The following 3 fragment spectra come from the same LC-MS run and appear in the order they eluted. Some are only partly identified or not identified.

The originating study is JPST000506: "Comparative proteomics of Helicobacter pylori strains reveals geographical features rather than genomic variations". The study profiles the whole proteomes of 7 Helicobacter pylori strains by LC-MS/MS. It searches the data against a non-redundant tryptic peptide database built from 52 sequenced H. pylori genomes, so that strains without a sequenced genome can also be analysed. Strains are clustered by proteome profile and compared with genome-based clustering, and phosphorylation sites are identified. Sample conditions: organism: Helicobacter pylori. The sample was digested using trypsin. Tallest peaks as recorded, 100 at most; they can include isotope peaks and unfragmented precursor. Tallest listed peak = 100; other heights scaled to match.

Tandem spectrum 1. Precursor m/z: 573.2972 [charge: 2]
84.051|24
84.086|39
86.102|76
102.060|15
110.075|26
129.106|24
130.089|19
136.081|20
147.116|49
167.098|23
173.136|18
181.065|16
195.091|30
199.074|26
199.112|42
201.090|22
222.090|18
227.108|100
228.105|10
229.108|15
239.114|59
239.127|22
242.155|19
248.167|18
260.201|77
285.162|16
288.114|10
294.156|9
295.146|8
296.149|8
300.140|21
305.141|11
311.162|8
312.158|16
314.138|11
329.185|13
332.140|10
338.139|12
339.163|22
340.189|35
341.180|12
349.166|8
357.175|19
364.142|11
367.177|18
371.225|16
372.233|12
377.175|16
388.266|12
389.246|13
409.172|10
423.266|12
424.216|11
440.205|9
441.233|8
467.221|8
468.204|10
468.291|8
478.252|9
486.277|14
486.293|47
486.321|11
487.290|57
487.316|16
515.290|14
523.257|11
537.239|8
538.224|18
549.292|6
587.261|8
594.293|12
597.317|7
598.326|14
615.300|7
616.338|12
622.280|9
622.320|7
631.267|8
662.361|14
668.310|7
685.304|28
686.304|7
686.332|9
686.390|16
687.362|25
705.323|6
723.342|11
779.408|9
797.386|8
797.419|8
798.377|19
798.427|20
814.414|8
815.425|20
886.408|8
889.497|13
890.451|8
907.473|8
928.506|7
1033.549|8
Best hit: THQGVAEYLK
Probability correct: 65%
Explained peaks: 147.116 y1, 260.201 y2, 423.266 y3, 907.473 y8, 239.114 b2, 367.177 b3, 523.257 b5, 594.293 b6, 723.342 b7, 886.408 b8, 890.451 y8-NH3, 349.166 b3-H2O, 705.323 b7-H2O

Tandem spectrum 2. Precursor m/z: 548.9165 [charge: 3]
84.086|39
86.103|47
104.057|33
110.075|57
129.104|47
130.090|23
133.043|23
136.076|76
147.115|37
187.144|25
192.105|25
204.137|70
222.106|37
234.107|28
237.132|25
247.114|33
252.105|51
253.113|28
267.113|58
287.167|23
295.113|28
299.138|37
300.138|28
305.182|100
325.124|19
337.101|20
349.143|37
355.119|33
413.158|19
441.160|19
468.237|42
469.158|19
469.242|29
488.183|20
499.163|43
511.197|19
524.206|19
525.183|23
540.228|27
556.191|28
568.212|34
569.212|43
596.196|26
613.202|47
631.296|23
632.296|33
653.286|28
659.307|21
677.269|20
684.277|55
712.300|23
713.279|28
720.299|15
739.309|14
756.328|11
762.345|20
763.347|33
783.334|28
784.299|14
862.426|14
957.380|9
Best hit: GSGC(+57.02)HN(+0.98)VAVMYYTGK
Probability correct: 50%
Other possibilities: GSGC(+57.02)HNVAVMYYTGK at M+1, 40%
The extra dalton could be deamidation or an isotope peak.
Protein: Putative beta-lactamase HcpD (hcpD, O24968)
Location: 240-254
Organism: Helicobacter pylori
Explained peaks (top candidate): 147.115 y1, 204.137 y2, 305.182 y3, 468.237 y4, 631.296 y5, 762.345 y6, 499.163 b5, 713.279 b7, 784.299 b8, 287.167 y3-H2O, 596.196 b6-H2O, 712.300 b13-H2O^2+, 355.119 internal GC(+57.02)H, 133.043 immonium C(cam), 136.076 immonium Y

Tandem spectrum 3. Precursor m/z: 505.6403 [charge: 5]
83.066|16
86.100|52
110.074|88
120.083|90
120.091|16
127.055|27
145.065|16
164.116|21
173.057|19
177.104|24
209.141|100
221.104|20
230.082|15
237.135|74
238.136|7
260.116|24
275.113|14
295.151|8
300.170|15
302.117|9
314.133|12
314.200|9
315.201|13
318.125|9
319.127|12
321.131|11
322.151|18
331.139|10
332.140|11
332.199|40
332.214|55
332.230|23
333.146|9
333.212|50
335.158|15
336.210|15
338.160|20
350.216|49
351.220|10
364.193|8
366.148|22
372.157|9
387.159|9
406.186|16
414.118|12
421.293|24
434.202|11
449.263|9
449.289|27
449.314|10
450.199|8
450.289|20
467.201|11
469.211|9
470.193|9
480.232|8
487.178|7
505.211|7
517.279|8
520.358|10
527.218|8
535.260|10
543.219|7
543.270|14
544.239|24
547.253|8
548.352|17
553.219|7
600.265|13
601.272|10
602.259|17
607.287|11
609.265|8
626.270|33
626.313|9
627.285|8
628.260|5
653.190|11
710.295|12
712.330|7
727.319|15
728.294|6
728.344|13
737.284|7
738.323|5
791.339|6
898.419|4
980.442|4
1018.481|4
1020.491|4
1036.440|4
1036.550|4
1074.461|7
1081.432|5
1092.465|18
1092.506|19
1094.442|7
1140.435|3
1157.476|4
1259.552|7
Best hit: unassigned